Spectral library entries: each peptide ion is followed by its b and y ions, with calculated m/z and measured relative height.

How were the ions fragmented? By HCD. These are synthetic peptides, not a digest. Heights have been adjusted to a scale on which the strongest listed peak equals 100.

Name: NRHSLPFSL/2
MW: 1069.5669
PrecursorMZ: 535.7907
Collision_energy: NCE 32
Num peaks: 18
110.071 2 Imm-H
132.102 11 y1
219.134 19 y2
248.125 3 b4(2+)
271.151 6 b2
304.667 14 b5(2+)
353.193 23 b6(2+)
366.202 4 y3
408.210 5 b3
426.727 12 b7(2+)
463.255 24 y4
470.243 6 b8(2+)
495.242 13 b4
576.339 2 y5
608.326 100 b5
800.430 2 y7
852.448 14 b7
939.480 3 b8

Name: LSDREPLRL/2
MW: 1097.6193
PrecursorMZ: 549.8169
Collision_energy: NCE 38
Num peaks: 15
132.102 1 y1
201.123 3 b2
288.203 2 y2
301.151 1 b5(2+)
349.677 1 b6(2+)
392.245 10 y6(2+)
449.759 2 y7(2+)
472.251 6 b4
484.270 11 b8(2+)
493.275 100 y8(2+)
498.340 15 y4
601.294 9 b5
627.382 5 y5
698.347 3 b6
811.431 7 b7

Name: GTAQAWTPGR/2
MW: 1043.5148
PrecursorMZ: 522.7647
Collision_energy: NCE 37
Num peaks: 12
159.076 13 b2
175.119 18 y1
230.114 4 b3
232.140 3 y2
329.193 63 y3
358.172 3 b4
429.209 3 b5
430.241 54 y4
616.320 89 y5
687.357 100 y6
815.416 25 y7
886.453 14 y8

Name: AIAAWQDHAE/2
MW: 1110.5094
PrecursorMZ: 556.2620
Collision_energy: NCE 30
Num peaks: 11
185.128 66 b2
256.166 39 b3
327.203 8 b4
356.156 18 y3
393.164 11 y6(2+)
464.201 3 y8(2+)
471.183 12 y4
599.242 18 y5
785.321 62 y6
856.358 39 y7
927.396 100 y8

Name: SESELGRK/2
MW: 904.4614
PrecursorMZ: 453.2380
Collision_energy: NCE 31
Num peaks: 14
147.113 7 y1
217.082 51 b2
301.685 2 y5(2+)
304.114 7 b3
345.201 19 y6(2+)
360.235 21 y3
380.185 2 b7(2+)
409.722 5 y7(2+)
433.157 2 b4
473.319 36 y4
602.362 19 y5
689.394 100 y6
759.363 2 b7
818.437 3 y7

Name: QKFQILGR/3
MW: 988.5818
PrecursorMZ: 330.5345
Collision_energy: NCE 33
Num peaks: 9
173.116 1 y3(2+)
175.119 49 y1
232.140 76 y2
345.224 100 y3
404.229 18 b3
458.309 28 y4
532.288 1 b4
586.367 10 y5
733.436 11 y6

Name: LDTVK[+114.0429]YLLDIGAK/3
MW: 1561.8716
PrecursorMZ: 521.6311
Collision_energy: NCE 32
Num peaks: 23
147.113 8 y1
218.150 7 y2
229.118 31 b2
275.171 29 y3
308.687 2 y6(2+)
330.166 14 b3
365.229 1 y7(2+)
388.255 48 y4
417.721 1 b6(2+)
429.234 5 b4
474.263 3 b7(2+)
503.282 51 y5
567.830 20 y9(2+)
616.366 100 y6
617.364 31 y10(2+)
667.888 3 y11(2+)
671.372 11 b5
725.401 4 y12(2+)
729.451 41 y7
834.436 18 b6
892.514 40 y8
947.520 7 b7
1134.652 12 y9

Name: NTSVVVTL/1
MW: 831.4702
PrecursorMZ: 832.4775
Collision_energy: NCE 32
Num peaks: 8
132.102 4 y1
216.098 100 b2
233.150 31 y2
303.130 22 b3
402.198 80 b4
501.267 71 b5
600.335 12 b6
701.383 6 b7

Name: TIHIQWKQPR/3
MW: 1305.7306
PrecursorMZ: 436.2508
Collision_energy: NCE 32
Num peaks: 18
175.119 38 y1
215.139 10 b2
264.666 4 y4(2+)
272.172 51 y2
352.198 26 b3
357.706 4 y5(2+)
400.230 62 y3
421.735 6 y6(2+)
465.282 7 b4
478.277 25 y7(2+)
528.325 40 y4
546.807 100 y8(2+)
593.341 8 b5
603.349 4 y9(2+)
714.405 48 y5
779.420 1 b6
842.463 79 y6
955.547 24 y7

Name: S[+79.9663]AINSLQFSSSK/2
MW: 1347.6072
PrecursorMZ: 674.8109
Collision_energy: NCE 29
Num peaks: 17
147.113 5 y1
234.145 6 y2
239.043 5 b2
321.177 8 y3
352.127 25 b3
408.209 15 y4
466.170 1 b4
499.251 1 y9(2+)
553.202 1 b5
555.277 23 y5
555.793 5 y10(2+)
683.336 21 y6
796.420 19 y7
883.452 31 y8
997.495 100 y9
1110.579 6 y10
1181.616 1 y11

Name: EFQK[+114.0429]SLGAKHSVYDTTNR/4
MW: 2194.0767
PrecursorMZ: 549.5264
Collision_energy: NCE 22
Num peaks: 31
195.608 3 y3(2+)
246.132 6 y4(2+)
277.118 7 b2
289.162 5 y2
303.646 4 y5(2+)
385.177 31 y6(2+)
390.210 20 y3
424.219 4 b6(2+)
450.225 7 y12(3+)
476.253 6 b12(3+)
487.920 4 y13(3+)
491.257 39 y4
516.930 10 y14(3+)
530.607 7 b13(3+)
546.757 5 y9(2+)
568.950 8 b14(3+)
597.643 28 y15(3+)
606.284 60 y5
640.329 36 y16(3+)
646.323 15 y11(2+)
647.315 5 b4
664.341 9 b11(2+)
674.834 75 y12(2+)
689.352 12 y17(3+)
713.875 19 b12(2+)
731.376 11 y13(2+)
769.348 100 y6
774.892 9 y14(2+)
795.407 6 b13(2+)
852.921 6 b14(2+)
1092.507 4 y9

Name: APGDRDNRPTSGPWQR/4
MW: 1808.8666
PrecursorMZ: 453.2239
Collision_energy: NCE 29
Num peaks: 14
169.097 2 b2
175.119 3 y1
293.658 6 y4(2+)
303.178 8 y2
489.257 12 y3
490.583 4 y12(3+)
528.926 1 y13(3+)
547.933 65 y14(3+)
580.284 100 y15(3+)
586.310 3 y4
599.807 13 y10(2+)
612.789 12 b12(2+)
643.331 2 y5
928.464 2 y8

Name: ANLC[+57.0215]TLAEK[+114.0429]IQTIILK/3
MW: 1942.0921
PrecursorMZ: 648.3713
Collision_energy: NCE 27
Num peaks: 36
147.113 14 y1
186.087 76 b2
187.144 2 y3(2+)
260.197 19 y2
299.171 34 b3
358.239 3 y6(2+)
373.281 19 y3
414.781 3 y7(2+)
459.202 6 b4
486.365 8 y4
535.850 20 y8(2+)
558.279 6 b9(2+)
560.250 2 b5
587.413 27 y5
600.372 14 y9(2+)
614.821 2 b10(2+)
635.890 34 y10(2+)
673.334 6 b6
678.851 1 b11(2+)
692.432 23 y11(2+)
715.471 57 y6
729.375 3 b12(2+)
742.956 54 y12(2+)
785.917 2 b13(2+)
822.971 100 y13(2+)
828.555 34 y7
873.413 5 b8
879.513 84 y14(2+)
936.535 8 y15(2+)
1070.693 8 y8
1115.551 5 b9
1199.736 9 y9
1228.635 2 b10
1270.773 9 y10
1383.857 2 y11
1484.905 1 y12